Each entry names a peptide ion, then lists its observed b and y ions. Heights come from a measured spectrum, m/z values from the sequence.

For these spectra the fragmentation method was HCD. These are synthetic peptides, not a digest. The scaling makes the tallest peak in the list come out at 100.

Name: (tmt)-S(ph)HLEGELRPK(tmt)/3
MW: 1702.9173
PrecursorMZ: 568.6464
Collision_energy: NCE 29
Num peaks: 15
237.168 3 y_2(2+)
315.218 4 y_3(2+)
371.760 100 y_4(2+)
376.276 28 y_1
397.169 17 b_1
464.793 55 y_6(2+)
473.328 48 y_2
481.713 5 b_6(2+)
529.314 28 y_7(2+)
585.856 7 y_8(2+)
616.305 9 b_8(2+)
647.312 7 b_3
654.385 48 y_9(2+)
776.354 9 b_4
962.418 9 b_6

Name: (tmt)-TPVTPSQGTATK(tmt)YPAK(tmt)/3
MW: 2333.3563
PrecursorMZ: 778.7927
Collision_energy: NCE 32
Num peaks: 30
331.218 74 b_1
376.276 16 y_1
447.313 2 y_2
527.339 11 b_3
532.847 5 y_5(2+)
544.366 44 y_3
583.371 10 y_6(2+)
618.889 7 y_7(2+)
628.387 25 b_4
669.413 4 y_8(2+)
697.924 11 y_9(2+)
707.429 20 y_4
761.953 5 y_10(2+)
805.469 8 y_11(2+)
814.475 22 b_12(2+)
853.996 68 y_12(2+)
896.006 27 b_13(2+)
904.520 25 y_13(2+)
940.530 2 b_7
954.054 3 y_14(2+)
980.051 5 b_15(2+)
1002.580 100 y_15(2+)
1064.687 4 y_5
1165.734 5 y_6
1169.636 2 b_10
1236.772 3 y_7
1270.684 3 b_11
1337.819 2 y_8
1394.841 3 y_9
1706.984 4 y_12

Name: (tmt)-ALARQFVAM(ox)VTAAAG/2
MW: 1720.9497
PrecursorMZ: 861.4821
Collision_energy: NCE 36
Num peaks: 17
147.076 15 y_2
218.114 9 y_3
301.207 20 b_1
414.291 8 b_2
485.328 9 b_3
508.316 20 b_7(2+)
543.835 49 b_8(2+)
617.352 95 b_9(2+)
641.430 5 b_4
666.887 41 b_10(2+)
717.410 100 b_11(2+)
752.929 57 b_12(2+)
788.448 53 b_13(2+)
823.966 11 b_14(2+)
1015.625 13 b_7
1086.662 12 b_8
1233.698 7 b_9

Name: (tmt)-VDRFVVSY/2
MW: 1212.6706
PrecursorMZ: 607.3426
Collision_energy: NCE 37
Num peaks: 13
182.081 74 y_1
269.113 100 y_2
329.239 29 b_1
374.221 54 b_4(2+)
423.755 83 b_5(2+)
444.266 63 b_2
473.290 69 b_6(2+)
516.806 80 b_7(2+)
600.367 11 b_3
770.420 89 y_6
846.503 46 b_5
885.446 37 y_7
945.572 23 b_6

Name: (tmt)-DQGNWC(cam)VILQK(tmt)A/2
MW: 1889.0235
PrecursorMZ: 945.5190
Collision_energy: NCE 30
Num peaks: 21
345.197 46 b_1
447.313 40 y_2
473.256 18 b_2
530.277 10 b_3
575.371 38 y_3
644.320 22 b_4
688.456 51 y_4
801.540 31 y_5
830.399 23 b_5
900.608 14 y_6
900.995 100 b_11(2+)
990.430 19 b_6
1060.639 24 y_7
1089.499 30 b_7
1202.583 31 b_8
1246.718 13 y_8
1315.667 17 b_9
1360.761 8 y_9
1417.782 7 y_10
1443.725 15 b_10
1545.841 9 y_11

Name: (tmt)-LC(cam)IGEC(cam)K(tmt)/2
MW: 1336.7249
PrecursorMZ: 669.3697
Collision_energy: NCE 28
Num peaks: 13
343.254 100 b_1
376.276 22 y_1
498.246 5 y_6(2+)
503.285 61 b_2
536.306 56 y_2
616.369 50 b_3
665.349 14 y_3
673.390 16 b_4
722.370 96 y_4
802.433 33 b_5
835.455 31 y_5
962.464 12 b_6
995.485 69 y_6

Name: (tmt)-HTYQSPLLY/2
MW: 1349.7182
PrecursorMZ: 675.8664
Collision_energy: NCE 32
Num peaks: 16
182.081 13 y_1
295.165 25 y_2
367.229 14 b_1
380.203 21 b_4(2+)
423.719 57 b_5(2+)
468.277 21 b_2
472.245 62 b_6(2+)
505.302 11 y_4
528.787 27 b_7(2+)
585.329 5 b_8(2+)
631.340 43 b_3
759.399 64 b_4
846.431 100 b_5
943.484 7 b_6
1056.568 57 b_7
1169.652 5 b_8

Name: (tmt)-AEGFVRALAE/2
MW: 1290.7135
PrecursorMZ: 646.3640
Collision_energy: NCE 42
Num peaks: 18
148.060 17 y_1
219.098 22 y_2
301.207 26 b_1
332.182 2 y_3
430.250 24 b_2
445.258 39 b_6(2+)
480.777 11 b_7(2+)
487.271 31 b_3
537.319 11 b_8(2+)
572.837 7 b_9(2+)
634.340 100 b_4
658.388 6 y_6
733.408 31 b_5
805.457 4 y_7
862.478 35 y_8
889.509 3 b_6
960.546 3 b_7
991.521 13 y_9

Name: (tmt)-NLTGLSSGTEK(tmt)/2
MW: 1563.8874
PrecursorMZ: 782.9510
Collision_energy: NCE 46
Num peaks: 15
344.213 100 b_1
376.276 28 y_1
457.297 28 b_2
505.318 8 y_2
558.345 18 b_3
606.366 4 y_3
615.366 25 b_4
663.387 5 y_4
728.450 5 b_5
750.419 3 y_5
815.482 4 b_6
837.452 5 y_6
902.514 1 b_7
959.536 1 b_8
1007.557 2 y_8

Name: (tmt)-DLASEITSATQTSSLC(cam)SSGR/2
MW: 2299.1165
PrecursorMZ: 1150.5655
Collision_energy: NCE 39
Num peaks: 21
175.119 17 y_1
232.140 5 y_2
319.172 6 y_3
345.197 100 b_1
406.204 9 y_4
458.281 55 b_2
529.318 48 b_3
566.235 8 y_5
616.350 23 b_4
745.393 71 b_5
766.351 7 y_7
853.383 8 y_8
858.477 24 b_6
954.431 9 y_9
959.525 11 b_7
1046.557 7 b_8
1183.537 8 y_11
1254.574 6 y_12
1341.606 5 y_13
1442.654 9 y_14
1555.738 4 y_15

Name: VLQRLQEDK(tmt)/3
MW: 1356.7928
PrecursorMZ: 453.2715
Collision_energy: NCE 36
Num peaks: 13
213.160 6 b_2
246.155 1 y_2(2+)
376.276 39 y_1
431.248 4 y_5(2+)
491.303 16 y_2
497.319 4 b_4
509.298 100 y_6(2+)
573.327 100 y_7(2+)
620.345 16 y_3
629.869 79 y_8(2+)
738.462 1 b_6
748.404 7 y_4
861.488 13 y_5

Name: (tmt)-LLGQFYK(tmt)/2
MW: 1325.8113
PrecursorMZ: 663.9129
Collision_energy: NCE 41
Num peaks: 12
343.254 100 b_1
376.276 50 y_1
456.338 36 b_2
513.360 30 b_3
539.339 41 y_2
641.418 47 b_4
686.407 30 y_3
788.487 18 b_5
814.466 7 y_4
871.488 27 y_5
951.550 6 b_6
984.572 19 y_6

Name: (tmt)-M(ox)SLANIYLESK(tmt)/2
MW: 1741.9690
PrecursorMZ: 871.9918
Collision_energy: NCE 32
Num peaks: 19
376.276 95 y_1
377.206 23 b_1
463.308 97 y_2
464.238 19 b_2
577.322 23 b_3
592.350 63 y_3
648.359 23 b_4
705.434 58 y_4
762.402 31 b_5
868.498 100 y_5
875.486 29 b_6
981.582 31 y_6
1038.549 13 b_7
1095.625 46 y_7
1151.633 10 b_8
1166.662 59 y_8
1279.746 34 y_9
1280.676 23 b_9
1366.778 38 y_10

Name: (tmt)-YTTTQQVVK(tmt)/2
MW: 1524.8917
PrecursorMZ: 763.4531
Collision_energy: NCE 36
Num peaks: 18
376.276 100 y_1
393.234 61 b_1
466.292 11 y_6(2+)
475.344 64 y_2
494.281 37 b_2
567.340 5 y_8(2+)
574.413 40 y_3
595.329 26 b_3
696.377 25 b_4
702.471 34 y_4
824.435 36 b_5
830.530 26 y_5
931.577 26 y_6
952.494 68 b_6
1032.625 24 y_7
1051.562 58 b_7
1133.673 47 y_8
1150.631 37 b_8